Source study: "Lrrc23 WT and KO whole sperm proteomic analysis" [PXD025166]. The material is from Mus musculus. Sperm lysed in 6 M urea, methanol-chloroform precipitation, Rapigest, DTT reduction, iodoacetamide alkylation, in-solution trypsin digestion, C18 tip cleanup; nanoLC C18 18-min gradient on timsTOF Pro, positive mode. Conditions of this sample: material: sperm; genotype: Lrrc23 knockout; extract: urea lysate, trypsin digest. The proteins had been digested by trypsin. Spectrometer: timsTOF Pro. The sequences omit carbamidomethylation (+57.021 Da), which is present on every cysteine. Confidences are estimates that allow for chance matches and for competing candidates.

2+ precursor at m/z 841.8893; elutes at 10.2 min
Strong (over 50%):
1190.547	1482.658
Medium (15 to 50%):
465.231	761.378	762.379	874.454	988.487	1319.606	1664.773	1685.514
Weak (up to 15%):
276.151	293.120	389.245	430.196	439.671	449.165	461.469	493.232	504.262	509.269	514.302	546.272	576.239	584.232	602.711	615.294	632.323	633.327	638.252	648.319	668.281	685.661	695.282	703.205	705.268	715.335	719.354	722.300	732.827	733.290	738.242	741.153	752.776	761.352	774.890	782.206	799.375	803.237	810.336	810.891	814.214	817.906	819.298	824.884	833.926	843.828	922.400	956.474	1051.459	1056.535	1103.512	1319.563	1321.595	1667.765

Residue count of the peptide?
Residue count: 14.

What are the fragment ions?
276.151,y2 +EK
389.245,y3 +L
504.262,y4 +D
632.323,y5 +Q
761.378,y6 +E
874.454,y7 +L
988.487,y8 +N
1103.512,y9 +D
1190.547,y10 +S
1319.606,y11 +E
1482.658,y12 +Y
493.232,b4
695.282,b6 +SD
922.400,b8 +NL
1051.459,b9 +E
615.294,y5-NH3
732.827,y12-H2O 2+
465.231,a4

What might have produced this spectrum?
SLYESDNLEQDLEK [99%]

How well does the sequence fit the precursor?
m/z calculated: 841.8914. Resulting error: -2.5 ppm.

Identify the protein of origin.
Angiotensin-converting enzyme (Ace, P09470), residues 832 to 845.